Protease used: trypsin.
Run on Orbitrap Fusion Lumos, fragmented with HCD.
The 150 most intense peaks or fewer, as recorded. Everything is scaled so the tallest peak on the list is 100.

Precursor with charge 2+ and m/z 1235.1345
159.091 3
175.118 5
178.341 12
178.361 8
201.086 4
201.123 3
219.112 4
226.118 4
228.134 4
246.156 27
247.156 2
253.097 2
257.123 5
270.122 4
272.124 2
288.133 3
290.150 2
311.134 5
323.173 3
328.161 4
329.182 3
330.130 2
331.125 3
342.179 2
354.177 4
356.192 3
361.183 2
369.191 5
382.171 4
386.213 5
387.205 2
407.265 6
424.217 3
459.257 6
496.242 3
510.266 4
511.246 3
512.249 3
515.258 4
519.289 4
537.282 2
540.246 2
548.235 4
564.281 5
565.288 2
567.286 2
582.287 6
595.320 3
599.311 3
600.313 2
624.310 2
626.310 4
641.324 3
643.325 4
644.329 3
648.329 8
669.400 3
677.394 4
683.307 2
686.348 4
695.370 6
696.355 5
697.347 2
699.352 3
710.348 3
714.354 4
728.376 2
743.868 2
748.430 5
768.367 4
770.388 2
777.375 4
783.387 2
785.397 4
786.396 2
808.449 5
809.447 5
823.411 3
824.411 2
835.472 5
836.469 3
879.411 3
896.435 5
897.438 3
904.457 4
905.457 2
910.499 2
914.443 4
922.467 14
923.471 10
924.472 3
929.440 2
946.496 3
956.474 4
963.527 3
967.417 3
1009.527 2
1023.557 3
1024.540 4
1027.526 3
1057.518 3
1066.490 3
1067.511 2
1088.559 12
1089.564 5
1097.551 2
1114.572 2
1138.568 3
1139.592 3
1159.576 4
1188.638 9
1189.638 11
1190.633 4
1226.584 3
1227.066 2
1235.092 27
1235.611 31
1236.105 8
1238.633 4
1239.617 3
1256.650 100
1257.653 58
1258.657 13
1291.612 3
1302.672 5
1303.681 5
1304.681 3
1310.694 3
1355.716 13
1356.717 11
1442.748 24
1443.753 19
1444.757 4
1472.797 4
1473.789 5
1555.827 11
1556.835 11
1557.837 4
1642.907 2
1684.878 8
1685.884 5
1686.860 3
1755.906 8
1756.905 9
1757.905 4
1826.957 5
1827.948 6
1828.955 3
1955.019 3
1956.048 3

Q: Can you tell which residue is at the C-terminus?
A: That is arginine (R).

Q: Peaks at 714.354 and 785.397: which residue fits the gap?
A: A difference of 71.043 is observed; it matches alanine (A), residue mass 71.037.

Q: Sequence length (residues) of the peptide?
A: 23 residues long.

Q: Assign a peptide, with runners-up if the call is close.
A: WTVQQAAELSVPAPTIESSLDAR
Match probability: 0.99

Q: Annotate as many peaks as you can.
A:
159.091	imm W
175.118	y1
201.086	AE internal
201.123	TV internal
228.134	VQ internal
246.156	y2
247.156	y2 13C
257.123	QQ internal
270.122	b2-H2O
272.124	AAE internal
288.133	b2
328.161	QQA internal
329.182	TVQ internal
356.192	VQQ internal
361.183	y3
369.191	b3-H2O
387.205	b3
515.258	b4
643.325	b5
644.329	b5 13C
648.329	y6
696.355	b6-H2O
714.354	b6
768.367	b7-NH3
777.375	y7
785.397	b7
786.396	b7 13C
896.435	b8-H2O
897.438	b8-H2O 13C
914.443	b8
1009.527	b9-H2O
1027.526	b9
1088.559	y10
1089.564	y10 13C
1114.572	b10
1159.576	y11
1238.633	y12-H2O
1239.617	y12-NH3
1256.650	y12
1257.653	y12 13C
1258.657	y12 13C2
1310.694	b12
1355.716	y13
1356.717	y13 13C
1442.748	y14
1443.753	y14 13C
1444.757	y14 13C2
1555.827	y15
1556.835	y15 13C
1557.837	y15 13C2
1684.878	y16
1685.884	y16 13C
1755.906	y17
1756.905	y17 13C
1757.905	y17 13C2
1826.957	y18
1827.948	y18 13C
1828.955	y18 13C2
1955.019	y19

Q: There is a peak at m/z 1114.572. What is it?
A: m/z 1114.572 is identified as b10, representing the first 10 residues (WTVQQAAELS), charge 1+.

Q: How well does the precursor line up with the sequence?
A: The deviation from the calculated m/z of 1235.1346 is -0.1 ppm.

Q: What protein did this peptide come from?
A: 6-phosphogluconate dehydrogenase, decarboxylating 2 (PGD2, Q9FWA3), residues 271 to 293.